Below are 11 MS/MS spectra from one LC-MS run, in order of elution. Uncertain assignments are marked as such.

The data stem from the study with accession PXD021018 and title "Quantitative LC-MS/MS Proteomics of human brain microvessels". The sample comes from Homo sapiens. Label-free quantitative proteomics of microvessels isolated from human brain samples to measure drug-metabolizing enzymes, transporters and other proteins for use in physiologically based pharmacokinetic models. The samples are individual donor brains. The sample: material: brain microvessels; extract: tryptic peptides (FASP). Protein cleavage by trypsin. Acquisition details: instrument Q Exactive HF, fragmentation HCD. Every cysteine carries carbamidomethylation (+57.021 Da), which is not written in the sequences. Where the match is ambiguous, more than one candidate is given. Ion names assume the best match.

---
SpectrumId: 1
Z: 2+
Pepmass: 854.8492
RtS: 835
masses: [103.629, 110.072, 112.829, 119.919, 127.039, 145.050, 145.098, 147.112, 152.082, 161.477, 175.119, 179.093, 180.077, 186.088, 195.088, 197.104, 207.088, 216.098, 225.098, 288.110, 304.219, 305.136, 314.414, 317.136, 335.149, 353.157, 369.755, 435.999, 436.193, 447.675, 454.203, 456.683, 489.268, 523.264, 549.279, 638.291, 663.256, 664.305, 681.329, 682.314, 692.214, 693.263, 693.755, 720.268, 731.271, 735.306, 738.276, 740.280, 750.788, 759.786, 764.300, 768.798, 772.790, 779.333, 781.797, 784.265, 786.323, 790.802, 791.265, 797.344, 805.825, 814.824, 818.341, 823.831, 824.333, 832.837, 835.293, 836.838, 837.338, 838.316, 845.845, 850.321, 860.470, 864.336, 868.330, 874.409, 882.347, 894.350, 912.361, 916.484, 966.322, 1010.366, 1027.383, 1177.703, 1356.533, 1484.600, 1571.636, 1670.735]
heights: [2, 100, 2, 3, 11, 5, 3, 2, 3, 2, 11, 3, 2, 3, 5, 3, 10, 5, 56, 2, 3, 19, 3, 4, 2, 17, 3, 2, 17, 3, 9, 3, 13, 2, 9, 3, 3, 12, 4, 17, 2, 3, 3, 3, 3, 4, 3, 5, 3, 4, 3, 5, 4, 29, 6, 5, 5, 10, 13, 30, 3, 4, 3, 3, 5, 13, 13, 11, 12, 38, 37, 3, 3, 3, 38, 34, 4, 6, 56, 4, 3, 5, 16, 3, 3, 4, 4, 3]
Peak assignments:
147.112: y1 +K
489.268: y5
874.409: y8 +PQC
1027.383: y9 +D[Cation:Ca]
1356.533: y12 +TID
1484.600: y13 +Q
1571.636: y14 +S
786.323: y14 2+
225.098: b2 +HS
353.157: b3 +Q
454.203: b4 +T
682.314: b6 +ID
835.293: b7 +D[Cation:Ca]
731.271: b13 2+
781.797: b14 2+ +T
1010.366: y9-NH3
207.088: b2-H2O
335.149: b3-H2O
436.193: b4-H2O
549.279: b5-H2O
664.305: b6-H2O
693.755: b12-H2O 2+
772.790: b14-H2O 2+
197.104: a2
845.845: precursor-H2O 2+
216.098: SQ internal
110.072: imm(H)
Peptide call: HSQTIDDPQCPSGTK with a calcium ion in place of two protons (+37.947 Da); the site is not settled - 90%
From protein: Collagen alpha-1(IV) chain (COL4A1, P02462)

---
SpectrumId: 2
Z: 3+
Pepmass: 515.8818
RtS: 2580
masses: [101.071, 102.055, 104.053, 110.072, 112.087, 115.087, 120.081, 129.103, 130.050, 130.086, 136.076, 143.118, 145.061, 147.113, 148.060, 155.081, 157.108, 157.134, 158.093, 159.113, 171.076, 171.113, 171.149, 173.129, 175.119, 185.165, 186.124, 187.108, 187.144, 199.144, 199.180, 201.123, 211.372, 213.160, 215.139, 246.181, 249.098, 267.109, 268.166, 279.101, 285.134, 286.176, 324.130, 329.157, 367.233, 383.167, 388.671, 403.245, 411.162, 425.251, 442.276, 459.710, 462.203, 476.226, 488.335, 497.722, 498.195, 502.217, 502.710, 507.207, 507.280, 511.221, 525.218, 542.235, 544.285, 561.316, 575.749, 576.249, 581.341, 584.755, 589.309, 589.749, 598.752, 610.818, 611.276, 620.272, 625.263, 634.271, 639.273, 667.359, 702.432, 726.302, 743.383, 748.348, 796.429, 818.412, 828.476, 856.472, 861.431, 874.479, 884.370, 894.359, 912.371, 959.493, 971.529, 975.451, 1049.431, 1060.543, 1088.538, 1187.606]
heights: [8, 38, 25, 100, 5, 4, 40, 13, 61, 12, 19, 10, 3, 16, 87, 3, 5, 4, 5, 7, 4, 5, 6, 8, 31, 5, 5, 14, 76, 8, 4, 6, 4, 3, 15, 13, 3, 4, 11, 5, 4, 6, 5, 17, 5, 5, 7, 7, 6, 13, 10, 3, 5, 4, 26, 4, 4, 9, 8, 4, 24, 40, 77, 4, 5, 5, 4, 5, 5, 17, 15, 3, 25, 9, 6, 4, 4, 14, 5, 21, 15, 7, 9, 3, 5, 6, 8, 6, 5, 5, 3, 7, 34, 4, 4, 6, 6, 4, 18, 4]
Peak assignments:
148.060: y1 +E
279.101: y2 +M
634.271: y5 +HFA
145.061: b2 +GS
411.162: b4 +EH
498.195: b5 +S
611.276: b6 +L
726.302: b7 +D
912.371: b9 +GE
1049.431: b10 +H
525.218: b10 2+
598.752: b11 2+ +F
130.050: y1-H2O
894.359: b9-H2O
589.749: b11-H2O 2+
625.263: b12-H2O 2+
383.167: a4
884.370: a9
173.129: SL-CO internal
201.123: SL internal
249.098: EH-H2O internal
267.109: EH internal
285.134: HF internal
324.130: GEH internal
102.055: imm(E)
104.053: imm(M)
110.072: imm(H)
120.081: imm(F)
Peptide call: GSEHSLDGEHFAME - 99%
From protein: Carbonic anhydrase 4 (CA4, P22748)

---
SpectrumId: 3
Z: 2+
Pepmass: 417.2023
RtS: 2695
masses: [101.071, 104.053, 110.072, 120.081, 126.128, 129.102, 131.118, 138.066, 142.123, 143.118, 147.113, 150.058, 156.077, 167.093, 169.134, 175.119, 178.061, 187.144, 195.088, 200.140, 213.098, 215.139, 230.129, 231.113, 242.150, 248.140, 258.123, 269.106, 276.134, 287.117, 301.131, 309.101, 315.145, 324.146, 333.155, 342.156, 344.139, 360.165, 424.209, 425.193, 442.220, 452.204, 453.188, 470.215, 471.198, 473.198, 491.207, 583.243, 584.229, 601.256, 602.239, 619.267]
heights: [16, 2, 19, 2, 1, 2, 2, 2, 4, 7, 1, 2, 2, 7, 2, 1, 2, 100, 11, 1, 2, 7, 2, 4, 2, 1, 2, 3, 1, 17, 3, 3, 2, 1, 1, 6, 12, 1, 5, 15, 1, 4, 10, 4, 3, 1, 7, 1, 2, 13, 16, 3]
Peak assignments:
150.058: y1 +M
287.117: y2 +H
344.139: y3 +G
491.207: y4 +F
619.267: y5 +Q
215.139: b2 +TL
269.106: y2-H2O
473.198: y4-H2O
602.239: y5-NH3
187.144: a2
167.093: GH-CO internal
195.088: GH internal
242.150: LQ internal
248.140: QF-CO internal
276.134: QF internal
333.155: QFG internal
342.156: FGH internal
470.215: QFGH internal
101.071: imm(Q)
104.053: imm(M)
110.072: imm(H)
120.081: imm(F)
Peptide call: TLQFGHM - 98%
From protein: Laminin subunit alpha-5 (LAMA5, O15230)

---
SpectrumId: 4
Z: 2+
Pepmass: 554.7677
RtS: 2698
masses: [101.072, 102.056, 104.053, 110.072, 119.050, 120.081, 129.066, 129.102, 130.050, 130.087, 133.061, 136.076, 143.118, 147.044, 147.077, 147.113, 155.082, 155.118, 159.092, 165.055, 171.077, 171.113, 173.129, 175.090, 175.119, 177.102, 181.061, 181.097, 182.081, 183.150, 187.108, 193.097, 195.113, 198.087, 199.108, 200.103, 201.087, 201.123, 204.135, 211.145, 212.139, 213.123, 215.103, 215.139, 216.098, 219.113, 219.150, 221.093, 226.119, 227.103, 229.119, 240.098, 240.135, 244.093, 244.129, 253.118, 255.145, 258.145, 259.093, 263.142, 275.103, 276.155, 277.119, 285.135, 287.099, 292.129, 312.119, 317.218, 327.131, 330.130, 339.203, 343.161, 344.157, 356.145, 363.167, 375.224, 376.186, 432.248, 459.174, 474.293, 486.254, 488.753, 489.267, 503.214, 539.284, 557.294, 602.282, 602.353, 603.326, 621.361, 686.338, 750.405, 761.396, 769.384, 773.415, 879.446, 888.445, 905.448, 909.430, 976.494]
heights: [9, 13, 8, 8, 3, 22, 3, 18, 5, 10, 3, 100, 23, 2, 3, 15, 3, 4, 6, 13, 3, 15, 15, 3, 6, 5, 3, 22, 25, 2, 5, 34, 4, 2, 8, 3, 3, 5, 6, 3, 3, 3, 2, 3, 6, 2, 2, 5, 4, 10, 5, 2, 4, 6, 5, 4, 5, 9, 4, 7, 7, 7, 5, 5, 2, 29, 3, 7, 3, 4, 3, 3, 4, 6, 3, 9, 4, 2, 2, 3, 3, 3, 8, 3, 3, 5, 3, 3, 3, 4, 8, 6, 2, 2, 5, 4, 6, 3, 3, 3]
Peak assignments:
147.113: y1 +K
204.135: y2 +G
317.218: y3 +L
432.248: y4 +D
489.267: y5 +G
602.353: y6 +L
773.415: y8 +GN
888.445: y9 +D
221.093: b2 +GY
129.102: y1-H2O
130.087: y1-NH3
187.108: y2-NH3
193.097: a2
287.099: DGN internal
343.161: GDLG internal
136.076: imm(Y)
Peptide call: GYDGNLGDLGK - 98%
From protein: Guanine nucleotide exchange factor DBS (MCF2L, O15068)

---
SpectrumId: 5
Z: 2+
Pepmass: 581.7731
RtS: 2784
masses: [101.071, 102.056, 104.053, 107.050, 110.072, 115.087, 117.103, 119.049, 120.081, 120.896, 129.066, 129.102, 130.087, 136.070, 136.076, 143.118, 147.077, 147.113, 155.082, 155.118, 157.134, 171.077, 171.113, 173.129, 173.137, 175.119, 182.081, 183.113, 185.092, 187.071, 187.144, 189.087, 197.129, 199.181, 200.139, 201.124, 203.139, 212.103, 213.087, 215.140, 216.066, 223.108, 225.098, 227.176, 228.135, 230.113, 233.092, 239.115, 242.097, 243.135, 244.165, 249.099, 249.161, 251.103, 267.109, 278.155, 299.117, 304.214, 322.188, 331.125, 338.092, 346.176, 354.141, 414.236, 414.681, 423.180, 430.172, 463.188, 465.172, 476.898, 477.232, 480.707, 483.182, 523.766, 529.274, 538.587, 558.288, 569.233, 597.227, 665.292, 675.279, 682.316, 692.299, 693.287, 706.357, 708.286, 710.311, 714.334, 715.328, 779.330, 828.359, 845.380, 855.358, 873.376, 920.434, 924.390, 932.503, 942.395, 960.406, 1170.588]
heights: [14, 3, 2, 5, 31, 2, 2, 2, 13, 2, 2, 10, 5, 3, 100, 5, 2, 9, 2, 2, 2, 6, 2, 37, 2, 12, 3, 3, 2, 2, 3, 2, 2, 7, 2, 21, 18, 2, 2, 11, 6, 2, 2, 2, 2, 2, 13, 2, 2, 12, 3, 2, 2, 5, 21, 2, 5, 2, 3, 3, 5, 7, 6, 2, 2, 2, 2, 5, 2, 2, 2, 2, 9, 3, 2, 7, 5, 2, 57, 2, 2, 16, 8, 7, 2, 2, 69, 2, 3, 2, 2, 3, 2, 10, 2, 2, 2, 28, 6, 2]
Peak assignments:
203.139: y2 +IA
267.109: b2 +HE
354.141: b3 +S
483.182: b4 +E
597.227: b5 +N
299.117: b5 2+
710.311: b6 +L
873.376: b7 +Y
960.406: b8 +S
480.707: b8 2+
249.099: b2-H2O
465.172: b4-H2O
692.299: b6-H2O
693.287: b6-NH3
855.358: b7-H2O
942.395: b8-H2O
239.115: a2
569.233: a5
682.316: a6
845.380: a7
173.129: SI-CO internal
183.113: SI-H2O internal
200.139: NL-CO internal
201.124: SI internal
223.108: YS-CO internal
228.135: NL internal
233.092: YS-H2O internal
251.103: YS internal
331.125: SEN internal
102.056: imm(E)
110.072: imm(H)
136.076: imm(Y)
Peptide call: HESENLYSIA - 99%
From protein: Collagen alpha-2(VI) chain (COL6A2, P12110)

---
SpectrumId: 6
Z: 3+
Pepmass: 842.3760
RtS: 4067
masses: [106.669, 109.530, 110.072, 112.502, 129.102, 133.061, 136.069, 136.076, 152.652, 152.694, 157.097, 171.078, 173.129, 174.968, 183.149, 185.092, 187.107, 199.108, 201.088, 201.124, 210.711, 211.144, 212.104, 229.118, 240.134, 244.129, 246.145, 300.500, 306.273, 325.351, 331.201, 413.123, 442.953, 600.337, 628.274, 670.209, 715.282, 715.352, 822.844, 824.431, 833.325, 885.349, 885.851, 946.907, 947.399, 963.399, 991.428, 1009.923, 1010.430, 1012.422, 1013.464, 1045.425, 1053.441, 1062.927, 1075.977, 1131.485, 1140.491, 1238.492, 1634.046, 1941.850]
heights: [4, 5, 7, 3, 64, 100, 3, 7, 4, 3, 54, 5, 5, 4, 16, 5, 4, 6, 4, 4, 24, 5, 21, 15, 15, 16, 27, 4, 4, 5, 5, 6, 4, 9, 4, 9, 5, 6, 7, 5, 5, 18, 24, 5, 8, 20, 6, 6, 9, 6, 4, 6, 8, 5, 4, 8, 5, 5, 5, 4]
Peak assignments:
133.061: y1 +N
246.145: y2 +L
600.337: y6
157.097: b2 +GV
244.129: b3 +S
963.399: b16 2+
1140.491: b20 2+
229.118: y2-NH3
1131.485: b20-H2O 2+
129.102: a2
173.129: SL-CO internal
183.149: PI-CO internal
185.092: SP internal
187.107: VS internal
201.124: SL internal
211.144: PI internal
212.104: PN internal
413.123: HCD internal
670.209: PCHCD internal
110.072: imm(H)
136.076: imm(Y)
Peptide call: GVSPNYPRPCQPCHCDPIGSLN - 90%
From protein: Laminin subunit alpha-2 (LAMA2, P24043)

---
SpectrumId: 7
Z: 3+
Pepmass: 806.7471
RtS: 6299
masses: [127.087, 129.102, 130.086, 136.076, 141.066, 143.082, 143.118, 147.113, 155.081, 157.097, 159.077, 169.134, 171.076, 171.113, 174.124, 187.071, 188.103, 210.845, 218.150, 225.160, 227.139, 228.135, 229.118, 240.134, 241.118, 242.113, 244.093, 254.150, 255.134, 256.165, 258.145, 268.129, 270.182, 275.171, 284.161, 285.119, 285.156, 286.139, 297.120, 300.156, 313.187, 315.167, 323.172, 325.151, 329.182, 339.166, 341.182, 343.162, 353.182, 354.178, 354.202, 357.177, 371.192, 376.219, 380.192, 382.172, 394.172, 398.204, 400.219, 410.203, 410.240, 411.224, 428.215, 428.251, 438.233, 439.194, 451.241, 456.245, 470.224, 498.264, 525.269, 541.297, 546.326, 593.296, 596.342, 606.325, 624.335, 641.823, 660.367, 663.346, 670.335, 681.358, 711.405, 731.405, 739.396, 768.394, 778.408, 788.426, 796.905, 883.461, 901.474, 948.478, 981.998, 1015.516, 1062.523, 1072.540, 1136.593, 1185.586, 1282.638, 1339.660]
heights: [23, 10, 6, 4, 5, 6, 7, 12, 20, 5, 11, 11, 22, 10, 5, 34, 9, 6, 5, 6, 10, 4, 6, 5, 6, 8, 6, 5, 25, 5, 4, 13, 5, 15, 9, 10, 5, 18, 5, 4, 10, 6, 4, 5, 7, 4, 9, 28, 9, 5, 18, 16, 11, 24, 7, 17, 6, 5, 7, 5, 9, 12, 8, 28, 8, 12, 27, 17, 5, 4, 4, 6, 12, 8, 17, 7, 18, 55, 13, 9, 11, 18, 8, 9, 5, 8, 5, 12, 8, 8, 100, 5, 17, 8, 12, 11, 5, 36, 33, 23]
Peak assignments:
147.113: y1 +K
218.150: y2 +A
275.171: y3 +G
376.219: y4 +T
546.326: y6 +GL
660.367: y7 +N
731.405: y8 +A
788.426: y9 +G
901.474: y10 +P[Oxidation]
451.241: y10 2+
1015.516: y11 +N
1072.540: y12 +G
1185.586: y13 +P[Oxidation]
593.296: y13 2+
1282.638: y14 +P
641.823: y14 2+
1339.660: y15 +G
670.335: y15 2+
768.394: y17 2+ +PV
796.905: y18 2+ +G
981.998: y22 2+
187.071: b2 +GE
286.139: b3 +V
343.162: b4 +G
456.245: b5 +L
739.396: b8 +P[Oxidation]GL
1136.593: b13
129.102: y1-H2O
130.086: y1-NH3
268.129: b3-H2O
325.151: b4-H2O
438.233: b5-H2O
159.077: a2
258.145: a3
315.167: a4
428.251: a5
711.405: a8
127.087: GP-CO internal
143.082: P[Oxidation]G-CO internal
143.118: GL-CO internal
155.081: GP internal
157.097: VG internal
171.076: P[Oxidation]G internal
171.113: GL internal
227.139: LP[Oxidation] internal
229.118: EV internal
242.113: SGP internal
254.150: GPV internal
270.182: VGL internal
284.161: GLP[Oxidation] internal
285.119: P[Oxidation]GN internal
285.156: NGL internal
329.182: GLTG internal
341.182: GLP[Oxidation]G internal
371.192: P[Oxidation]GLS internal
382.172: PP[Oxidation]GN internal
428.215: P[Oxidation]GLSG internal
525.269: P[Oxidation]GLSGP internal
Peptide call: GEVGLP[Oxidation]GLSGPVGPP[Oxidation]GNP[Oxidation]GANGLTGAK - 70%

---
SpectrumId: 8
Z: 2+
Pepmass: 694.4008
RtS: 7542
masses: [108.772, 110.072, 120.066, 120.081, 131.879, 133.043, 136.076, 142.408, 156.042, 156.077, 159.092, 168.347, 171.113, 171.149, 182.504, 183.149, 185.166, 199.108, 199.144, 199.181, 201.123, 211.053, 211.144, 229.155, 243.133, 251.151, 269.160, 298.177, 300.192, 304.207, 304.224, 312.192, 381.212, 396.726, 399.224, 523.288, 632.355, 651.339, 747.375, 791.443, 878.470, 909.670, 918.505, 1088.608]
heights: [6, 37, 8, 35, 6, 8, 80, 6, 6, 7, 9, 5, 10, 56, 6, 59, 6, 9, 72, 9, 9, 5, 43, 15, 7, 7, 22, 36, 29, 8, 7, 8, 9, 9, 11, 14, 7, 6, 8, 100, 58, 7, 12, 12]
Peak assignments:
269.160: y2 +HL
791.443: y7
878.470: y8 +S
1088.608: y10 +PL
199.144: b2 +VV
300.192: b3 +T
251.151: y2-H2O
171.149: a2
171.113: TP-CO internal
183.149: PL-CO internal
199.108: TP internal
201.123: VT internal
211.144: PL internal
298.177: VTP internal
312.192: TPL internal
399.224: TPLS internal
523.288: PPTNL internal
110.072: imm(H)
Peptide call: VVTPLSPPTNLHL - 85%
From protein: Fibronectin (FN1, P02751)

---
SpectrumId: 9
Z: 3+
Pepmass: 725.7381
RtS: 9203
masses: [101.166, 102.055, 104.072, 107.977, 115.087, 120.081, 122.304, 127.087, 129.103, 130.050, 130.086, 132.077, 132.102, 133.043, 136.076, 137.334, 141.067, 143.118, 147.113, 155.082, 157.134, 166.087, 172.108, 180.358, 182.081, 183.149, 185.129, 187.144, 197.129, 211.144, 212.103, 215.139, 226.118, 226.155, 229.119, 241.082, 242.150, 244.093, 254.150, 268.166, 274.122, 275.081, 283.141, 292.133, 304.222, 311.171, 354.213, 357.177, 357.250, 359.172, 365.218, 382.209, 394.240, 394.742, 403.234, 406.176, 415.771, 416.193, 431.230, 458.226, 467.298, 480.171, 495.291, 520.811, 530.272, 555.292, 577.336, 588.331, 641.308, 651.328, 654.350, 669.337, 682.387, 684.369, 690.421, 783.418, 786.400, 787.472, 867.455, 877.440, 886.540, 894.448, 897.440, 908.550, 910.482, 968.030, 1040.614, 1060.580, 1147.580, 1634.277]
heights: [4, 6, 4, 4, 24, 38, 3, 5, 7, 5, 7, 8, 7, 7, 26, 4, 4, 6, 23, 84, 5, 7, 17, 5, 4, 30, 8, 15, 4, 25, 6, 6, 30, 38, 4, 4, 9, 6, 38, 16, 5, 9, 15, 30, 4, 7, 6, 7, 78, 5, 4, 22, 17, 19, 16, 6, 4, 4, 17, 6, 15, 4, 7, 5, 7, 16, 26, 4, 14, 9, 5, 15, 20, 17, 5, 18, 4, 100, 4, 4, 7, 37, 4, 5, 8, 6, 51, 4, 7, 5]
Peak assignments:
147.113: y1 +K
357.250: y3 +PI
577.336: y5 +GY
690.421: y6 +L
787.472: y7 +P
394.240: y7 2+
886.540: y8 +V
1040.614: y10 +PG
520.811: y10 2+
242.150: b3 +AGI
495.291: b6 +PGV
910.482: b11
129.103: y1-H2O
130.086: y1-NH3
467.298: a6
212.103: GGP internal
254.150: PGV internal
268.166: GIP internal
283.141: GPQ internal
311.171: PGVG internal
359.172: GPFG internal
382.209: QPGV internal
431.230: PLGY internal
555.292: PGVGPF internal
120.081: imm(F)
136.076: imm(Y)
Peptide call: AGIPGVGPFGGPQPGVPLGYPIK - 90%
From protein: Elastin (ELN, P15502)

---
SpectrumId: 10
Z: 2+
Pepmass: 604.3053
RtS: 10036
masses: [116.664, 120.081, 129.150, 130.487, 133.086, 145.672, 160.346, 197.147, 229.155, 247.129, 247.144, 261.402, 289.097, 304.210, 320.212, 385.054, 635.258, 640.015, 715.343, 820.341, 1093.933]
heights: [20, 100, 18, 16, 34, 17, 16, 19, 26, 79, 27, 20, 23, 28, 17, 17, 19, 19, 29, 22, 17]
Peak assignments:
247.129: y2 +ID
289.097: b3 +CGA
715.343: b7
120.081: imm(F)
Peptide call: CGALDVVFVID - 75%

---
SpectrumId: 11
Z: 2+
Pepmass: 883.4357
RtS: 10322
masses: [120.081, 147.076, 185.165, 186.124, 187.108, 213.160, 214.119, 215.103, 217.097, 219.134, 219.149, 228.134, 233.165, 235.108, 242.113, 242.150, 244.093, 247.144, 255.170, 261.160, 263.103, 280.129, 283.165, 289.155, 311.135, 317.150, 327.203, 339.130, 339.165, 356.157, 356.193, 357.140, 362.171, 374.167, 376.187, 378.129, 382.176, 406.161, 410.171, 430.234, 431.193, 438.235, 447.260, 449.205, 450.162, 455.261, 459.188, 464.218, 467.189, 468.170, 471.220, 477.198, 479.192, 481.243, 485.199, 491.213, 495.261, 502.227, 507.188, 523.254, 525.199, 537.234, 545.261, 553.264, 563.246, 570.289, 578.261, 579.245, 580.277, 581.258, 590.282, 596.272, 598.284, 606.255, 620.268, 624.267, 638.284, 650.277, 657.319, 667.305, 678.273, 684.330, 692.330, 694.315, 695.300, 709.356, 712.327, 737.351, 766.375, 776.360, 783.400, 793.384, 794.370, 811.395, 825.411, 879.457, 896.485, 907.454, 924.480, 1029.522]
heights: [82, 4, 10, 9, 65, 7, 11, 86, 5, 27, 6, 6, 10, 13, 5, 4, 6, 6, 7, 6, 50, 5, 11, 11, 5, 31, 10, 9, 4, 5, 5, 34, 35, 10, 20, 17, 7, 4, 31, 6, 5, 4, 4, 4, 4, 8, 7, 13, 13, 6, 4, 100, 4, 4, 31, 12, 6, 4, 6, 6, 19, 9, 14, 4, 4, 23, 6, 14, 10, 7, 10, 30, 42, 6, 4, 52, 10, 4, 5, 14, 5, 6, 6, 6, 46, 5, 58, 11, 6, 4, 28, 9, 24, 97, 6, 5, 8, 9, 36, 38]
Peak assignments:
219.134: y2 +IS
1029.522: y10
215.103: b2 +DV
362.171: b3 +F
477.198: b4 +D
624.267: b5 +F
737.351: b6 +I
459.188: b4-H2O
606.255: b5-H2O
187.108: a2
449.205: a4
596.272: a5
709.356: a6
242.113: PGS internal
327.203: LNV internal
356.193: QLN internal
357.140: PGSD internal
376.187: DFI internal
410.171: FDF internal
455.261: QLNV internal
471.220: DQLN internal
485.199: PGSDQ internal
523.254: FDFI internal
598.284: PGSDQL internal
120.081: imm(F)
Peptide call: DVFDFIPGSDQLNVIS - 55%